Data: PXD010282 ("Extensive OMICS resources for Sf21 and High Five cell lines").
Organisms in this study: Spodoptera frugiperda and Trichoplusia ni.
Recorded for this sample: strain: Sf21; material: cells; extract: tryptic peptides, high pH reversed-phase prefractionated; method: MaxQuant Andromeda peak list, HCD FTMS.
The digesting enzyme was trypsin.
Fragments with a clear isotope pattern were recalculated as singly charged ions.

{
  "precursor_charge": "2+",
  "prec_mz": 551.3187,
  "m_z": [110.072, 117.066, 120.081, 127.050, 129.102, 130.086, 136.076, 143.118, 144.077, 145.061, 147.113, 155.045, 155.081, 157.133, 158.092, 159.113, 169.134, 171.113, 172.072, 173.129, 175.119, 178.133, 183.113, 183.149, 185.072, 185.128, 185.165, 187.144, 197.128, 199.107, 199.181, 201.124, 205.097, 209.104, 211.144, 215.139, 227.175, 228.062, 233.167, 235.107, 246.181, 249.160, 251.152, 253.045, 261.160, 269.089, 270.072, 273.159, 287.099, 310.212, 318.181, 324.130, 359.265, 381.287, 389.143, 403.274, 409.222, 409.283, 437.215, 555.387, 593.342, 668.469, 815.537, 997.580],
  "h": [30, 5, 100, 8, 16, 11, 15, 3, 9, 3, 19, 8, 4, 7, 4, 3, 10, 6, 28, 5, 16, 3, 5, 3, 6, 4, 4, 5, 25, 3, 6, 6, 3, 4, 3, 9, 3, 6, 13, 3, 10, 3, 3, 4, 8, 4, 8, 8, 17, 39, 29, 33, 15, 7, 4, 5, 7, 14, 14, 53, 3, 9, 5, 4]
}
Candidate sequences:
1) NGDFIPVLVK, 99%
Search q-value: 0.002
Neutral mass: 1100.623 Da
Termini: one end was not made by the enzyme
Residues whose order the peaks leave open: N1-G2, P6-V7
What each peak is:
ion	m/z
imm(F)	120.081
y(1)-H2O	129.102
y(1)-NH3	130.086
a(2)	144.077
y(1)	147.113
b(2)-NH3	155.045
PV-CO internal	169.134
b(2)	172.072
IP-CO internal	183.149
PV internal	197.128
IP internal	211.144
y(2)	246.181
FI internal	261.160
b(3)-H2O	269.089
b(3)-NH3	270.072
b(3)	287.099
IPV internal	310.212
y(3)	359.265
PVLV internal	409.283
y(5)	555.387
y(6)	668.469
y(7)	815.537